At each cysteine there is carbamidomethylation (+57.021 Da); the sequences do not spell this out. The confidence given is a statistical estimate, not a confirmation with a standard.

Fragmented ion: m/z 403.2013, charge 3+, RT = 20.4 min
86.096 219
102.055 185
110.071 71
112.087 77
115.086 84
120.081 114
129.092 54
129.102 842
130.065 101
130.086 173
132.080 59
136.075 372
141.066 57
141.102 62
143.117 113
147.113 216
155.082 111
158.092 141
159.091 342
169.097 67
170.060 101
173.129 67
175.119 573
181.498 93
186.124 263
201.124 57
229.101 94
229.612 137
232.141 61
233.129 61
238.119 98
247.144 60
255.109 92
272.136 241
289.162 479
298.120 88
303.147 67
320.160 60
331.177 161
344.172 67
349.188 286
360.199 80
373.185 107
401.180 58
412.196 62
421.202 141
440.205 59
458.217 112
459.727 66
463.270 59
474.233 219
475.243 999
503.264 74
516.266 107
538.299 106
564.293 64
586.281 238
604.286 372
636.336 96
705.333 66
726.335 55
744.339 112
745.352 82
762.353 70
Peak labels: 102.055 = immonium E; 112.087 = immonium R-NH3; 136.075 = immonium Y; 155.082 = internal-PG; 158.092 = y1-NH3; 159.091 = immonium W; 169.097 = b2-NH3; 175.119 = y1; 186.124 = b2; 229.612 = y3-NH3 2+; 272.136 = y2-NH3; 289.162 = y2; 331.177 = b3-H2O; 349.188 = b3; 421.202 = y7-H2O 2+; 458.217 = y3-NH3; 475.243 = y3; 503.264 = b5; 586.281 = y4-H2O; 604.286 = y4; 705.333 = y5; 744.339 = y6-H2O; 762.353 = y6
First choice: GKYPGTEWNR (0.99)
PTMs: none; Intensity explained: 56%; Protein match: SCP family extracellular subfamily protein (TGME49_239890, A0A125YJB6); Residues the ladder does not order: G1-K2

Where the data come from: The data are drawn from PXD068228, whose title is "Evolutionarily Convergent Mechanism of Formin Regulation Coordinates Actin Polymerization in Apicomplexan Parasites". The sample was prepared from Toxoplasma gondii ME49. Sample details: strain: ME49; extract: in-gel tryptic digest. The peptides result from digestion with trypsin. MS/MS acquired on Orbitrap Eclipse.